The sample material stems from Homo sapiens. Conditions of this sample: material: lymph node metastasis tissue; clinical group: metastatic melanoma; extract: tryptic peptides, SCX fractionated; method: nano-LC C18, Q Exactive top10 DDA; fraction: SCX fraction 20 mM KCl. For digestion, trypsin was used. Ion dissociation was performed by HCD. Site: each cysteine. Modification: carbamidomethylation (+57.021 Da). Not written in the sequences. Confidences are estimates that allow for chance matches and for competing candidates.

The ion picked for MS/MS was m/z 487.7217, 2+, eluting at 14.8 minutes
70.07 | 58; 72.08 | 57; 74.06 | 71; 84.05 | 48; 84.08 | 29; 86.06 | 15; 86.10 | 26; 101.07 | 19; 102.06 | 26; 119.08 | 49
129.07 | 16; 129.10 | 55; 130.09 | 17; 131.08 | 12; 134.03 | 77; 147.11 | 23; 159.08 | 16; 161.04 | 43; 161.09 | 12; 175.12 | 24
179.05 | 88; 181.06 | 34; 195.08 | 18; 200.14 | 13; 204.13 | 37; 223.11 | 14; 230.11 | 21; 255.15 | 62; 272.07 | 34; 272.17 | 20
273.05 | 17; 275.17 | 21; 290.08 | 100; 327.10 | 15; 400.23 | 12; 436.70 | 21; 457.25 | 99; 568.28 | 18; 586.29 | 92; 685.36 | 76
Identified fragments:
y1 +R: 175.12
y2 +P: 272.17
y4 +GA: 400.23
y5 +G: 457.25
y6 +E: 586.29
y7 +V: 685.36
b2 +CQ(+0.98): 290.08
y2-NH3: 255.15
y6-H2O: 568.28
b2-H2O: 272.07
b2-NH3: 273.05
internal GA-CO: 101.07
internal GA: 129.07
imm. P: 70.07
imm. V: 72.08
imm. E-H2O: 84.05
imm. E: 102.06
Putative peptide: CQ(+0.98)VEGGAPR
Reliability: almost certain
Formula: C38H63N13O15S | Precursor mass error: +0.1 ppm | Share of listed intensity explained: 52% | Stretches of unproven order: C1-Q2, G6-A7